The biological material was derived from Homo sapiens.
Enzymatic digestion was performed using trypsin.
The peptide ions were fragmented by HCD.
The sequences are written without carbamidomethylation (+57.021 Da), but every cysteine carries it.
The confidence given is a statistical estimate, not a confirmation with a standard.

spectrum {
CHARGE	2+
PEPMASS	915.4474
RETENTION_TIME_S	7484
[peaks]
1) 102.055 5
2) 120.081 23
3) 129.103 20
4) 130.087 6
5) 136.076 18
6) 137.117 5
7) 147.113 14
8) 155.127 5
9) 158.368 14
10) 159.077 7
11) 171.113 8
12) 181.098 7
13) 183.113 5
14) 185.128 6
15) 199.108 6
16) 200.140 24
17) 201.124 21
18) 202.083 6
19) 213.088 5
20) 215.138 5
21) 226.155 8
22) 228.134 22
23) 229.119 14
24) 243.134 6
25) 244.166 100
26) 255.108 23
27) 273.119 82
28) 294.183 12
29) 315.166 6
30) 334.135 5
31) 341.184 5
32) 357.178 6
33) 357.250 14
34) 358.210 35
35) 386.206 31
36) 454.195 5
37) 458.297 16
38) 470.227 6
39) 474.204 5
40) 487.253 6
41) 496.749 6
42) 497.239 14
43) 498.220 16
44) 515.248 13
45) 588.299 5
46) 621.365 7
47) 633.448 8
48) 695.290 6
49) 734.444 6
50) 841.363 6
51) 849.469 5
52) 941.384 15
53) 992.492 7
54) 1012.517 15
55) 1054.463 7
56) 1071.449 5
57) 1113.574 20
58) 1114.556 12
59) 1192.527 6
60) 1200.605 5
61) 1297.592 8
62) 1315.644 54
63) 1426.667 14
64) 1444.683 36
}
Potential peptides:
1. ASNLEN(deam)STYDLYTIPK - 0.99
Mods: deamidation on N6
Formula: C81H124N18O30
Error: +3.9 ppm
Share of listed intensity explained: 75%
Neutral mass: 1828.880 Da
Order not shown by the fragments: A1-S2, T8-Y9
Peaks accounted for: 102.06 = imm. E; 129.10 = y(1)-H2O; 130.09 = y(1)-NH3; 136.08 = imm. Y; 147.11 = y(1); 159.08 = b(2); 200.14 = int NL-CO; 201.12 = int DL-CO; 202.08 = int SN; 215.14 = int TI; 226.16 = y(2)-H2O; 228.13 = int NL; 229.12 = int DL; 243.13 = int LE; 244.17 = y(2); 255.11 = b(3)-H2O; 273.12 = b(3); 315.17 = int SNL; 357.18 = int NLE; 357.25 = y(3); 358.21 = a(4); 386.21 = b(4); 458.30 = y(4); 487.25 = a(5); 497.24 = b(5)-H2O; 498.22 = b(5)-NH3; 515.25 = b(5); 621.37 = y(5); 734.44 = y(6); 849.47 = y(7); 1113.57 = y(9); 1200.61 = y(10); 1315.64 = y(11); 1426.67 = y(12)-H2O; 1444.68 = y(12)